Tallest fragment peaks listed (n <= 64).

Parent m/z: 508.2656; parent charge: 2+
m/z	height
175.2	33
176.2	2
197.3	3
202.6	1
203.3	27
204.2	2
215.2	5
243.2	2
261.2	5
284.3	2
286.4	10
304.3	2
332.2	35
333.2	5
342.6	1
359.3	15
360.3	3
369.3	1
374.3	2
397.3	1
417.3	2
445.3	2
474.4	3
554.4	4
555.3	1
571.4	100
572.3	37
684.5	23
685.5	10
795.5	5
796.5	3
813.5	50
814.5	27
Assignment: AMEIPDAIR (confident)
Mods: none
Mass error: -0.2 ppm
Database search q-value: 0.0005
Observed mass: 1014.517 Da
Stretches of unproven order: A1-M2, A7-R9
Assigned peaks:
359.3: y3
474.4: y4
571.4: y5
286.4: y5^2
684.5: y6
813.5: y7
203.3: b2
332.2: b3
445.3: b4
554.4: y5-NH3
795.5: y7-H2O
304.3: a3
417.3: a4
175.2: y1 or a2
360.3: y3 isotope
555.3: y5-NH3 isotope
572.3: y5 isotope
685.5: y6 isotope
814.5: y7 isotope

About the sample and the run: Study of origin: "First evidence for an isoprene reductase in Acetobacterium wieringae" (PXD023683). Experimental condition: organism: enrichment culture (Acetobacterium wieringae and Comamonas sp.); material: cells; medium: H2/bicarbonate minimal medium; treatment: isoprene; time: 10 days. Proteolytic enzyme: trypsin. Instrument used: Orbitrap Fusion Lumos. Fragmentation used: HCD. Fragments were measured at unit resolution, so match them within 0.5 m/z.